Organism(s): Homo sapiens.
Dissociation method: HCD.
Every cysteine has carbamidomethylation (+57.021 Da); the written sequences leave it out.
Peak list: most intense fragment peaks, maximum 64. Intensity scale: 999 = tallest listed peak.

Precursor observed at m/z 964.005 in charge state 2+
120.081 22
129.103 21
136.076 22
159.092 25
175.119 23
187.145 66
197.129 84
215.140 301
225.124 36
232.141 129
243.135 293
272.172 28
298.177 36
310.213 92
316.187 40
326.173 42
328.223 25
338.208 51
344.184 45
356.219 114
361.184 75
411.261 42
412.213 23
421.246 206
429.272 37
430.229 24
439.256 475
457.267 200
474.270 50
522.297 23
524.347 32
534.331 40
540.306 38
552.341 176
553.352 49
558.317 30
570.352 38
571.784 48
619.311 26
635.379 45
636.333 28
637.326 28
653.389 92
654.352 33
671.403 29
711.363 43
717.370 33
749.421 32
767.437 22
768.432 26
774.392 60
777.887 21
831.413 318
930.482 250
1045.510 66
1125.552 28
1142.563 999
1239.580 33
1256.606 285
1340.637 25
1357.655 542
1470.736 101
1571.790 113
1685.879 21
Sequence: EIITITNPDVGGGWLEGR
Confidence: 99%
Explained intensity: 81%
Backbone bonds with an ion: 15 of 17
Protein match: Sorting nexin-9 (SNX9, Q9Y5X1)
Residues: 26-43
Taxon: Homo sapiens
Explained peaks: W immonium = 159.092 | y1 = 175.119 | a2 = 215.140 | b2-H2O = 225.124 | y2 = 232.141 | b2 = 243.135 | int TIT-H2O = 298.177 | int TIT = 316.187 | a3 = 328.223 | b3-H2O = 338.208 | b3 = 356.219 | y3 = 361.184 | a4 = 429.272 | int TITN = 430.229 | b4-H2O = 439.256 | b4 = 457.267 | y4 = 474.270 | b5-H2O = 552.341 | b5 = 570.352 | y11²⁺ = 571.784 | b6-H2O = 653.389 | b6 = 671.403 | y6 = 717.370 | b7-H2O = 767.437 | y7 = 774.392 | y15-NH3²⁺ = 777.887 | y8 = 831.413 | y9 = 930.482 | y10 = 1045.510 | y11 = 1142.563 | y12-NH3 = 1239.580 | y12 = 1256.606 | y13-NH3 = 1340.637 | y13 = 1357.655 | y14 = 1470.736 | y15 = 1571.790